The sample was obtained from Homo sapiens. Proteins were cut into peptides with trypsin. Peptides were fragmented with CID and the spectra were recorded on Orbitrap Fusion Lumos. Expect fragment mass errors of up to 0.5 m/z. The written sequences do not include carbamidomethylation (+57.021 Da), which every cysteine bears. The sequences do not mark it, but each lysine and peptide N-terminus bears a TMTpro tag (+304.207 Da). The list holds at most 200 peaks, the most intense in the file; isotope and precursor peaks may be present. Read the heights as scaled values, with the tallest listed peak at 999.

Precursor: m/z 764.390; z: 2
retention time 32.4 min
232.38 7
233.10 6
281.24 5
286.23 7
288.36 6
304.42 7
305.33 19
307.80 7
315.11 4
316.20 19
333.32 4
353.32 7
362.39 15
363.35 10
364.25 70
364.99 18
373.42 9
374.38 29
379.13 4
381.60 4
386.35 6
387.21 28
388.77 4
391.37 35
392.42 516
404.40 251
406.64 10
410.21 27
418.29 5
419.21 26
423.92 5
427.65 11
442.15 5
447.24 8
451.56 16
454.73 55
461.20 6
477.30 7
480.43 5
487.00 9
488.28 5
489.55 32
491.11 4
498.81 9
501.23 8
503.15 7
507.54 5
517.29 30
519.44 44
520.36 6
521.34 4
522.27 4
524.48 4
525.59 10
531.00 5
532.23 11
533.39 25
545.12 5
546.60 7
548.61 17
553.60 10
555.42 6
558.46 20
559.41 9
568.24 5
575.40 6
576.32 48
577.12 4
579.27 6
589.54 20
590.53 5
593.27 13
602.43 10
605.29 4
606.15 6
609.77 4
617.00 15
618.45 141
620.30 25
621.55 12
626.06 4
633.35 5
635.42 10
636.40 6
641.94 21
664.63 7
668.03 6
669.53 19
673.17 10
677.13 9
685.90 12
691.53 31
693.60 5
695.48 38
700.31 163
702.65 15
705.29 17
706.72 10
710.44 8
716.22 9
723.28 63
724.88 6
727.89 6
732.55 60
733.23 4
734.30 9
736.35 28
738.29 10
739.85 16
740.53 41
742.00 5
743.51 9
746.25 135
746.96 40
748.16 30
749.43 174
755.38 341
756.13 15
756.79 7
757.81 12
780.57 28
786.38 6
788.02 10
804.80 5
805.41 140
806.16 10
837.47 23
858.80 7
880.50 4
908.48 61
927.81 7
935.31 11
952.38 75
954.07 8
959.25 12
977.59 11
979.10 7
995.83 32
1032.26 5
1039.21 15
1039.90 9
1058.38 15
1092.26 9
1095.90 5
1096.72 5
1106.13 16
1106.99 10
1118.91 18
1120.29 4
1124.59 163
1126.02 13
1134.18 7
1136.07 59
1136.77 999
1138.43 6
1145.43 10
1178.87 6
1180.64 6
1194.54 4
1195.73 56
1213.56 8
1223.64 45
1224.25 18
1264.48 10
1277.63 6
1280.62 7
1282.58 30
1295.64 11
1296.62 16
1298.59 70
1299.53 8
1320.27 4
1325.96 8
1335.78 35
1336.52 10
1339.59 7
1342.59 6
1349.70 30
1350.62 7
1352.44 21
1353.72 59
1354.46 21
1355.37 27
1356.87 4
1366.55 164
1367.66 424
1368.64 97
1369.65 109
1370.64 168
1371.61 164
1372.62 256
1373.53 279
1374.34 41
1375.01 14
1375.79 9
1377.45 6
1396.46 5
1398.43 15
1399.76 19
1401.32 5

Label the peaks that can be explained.
mz,ion
404.40,y4
533.39,y5 +E
620.30,y6 +S
691.53,y7 +A
805.41,y9 +GG
952.38,y10 +F
1136.77,y12 +PS
392.42,b1 +S
576.32,b3 +PS
723.28,b4 +F
780.57,b5 +G
837.47,b6 +G
908.48,b7 +A
1124.59,b9 +SE
1195.73,b10 +A
1282.58,b11 +S
1353.72,b12 +A
387.21,y4-NH3
1335.78,b12-H2O
364.25,a1
695.48,a4
755.38,prec-H2O++
577.12,b3 iso1

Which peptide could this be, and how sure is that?
SPSFGGASEASAR [firm, 99%]

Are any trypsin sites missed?
No, none.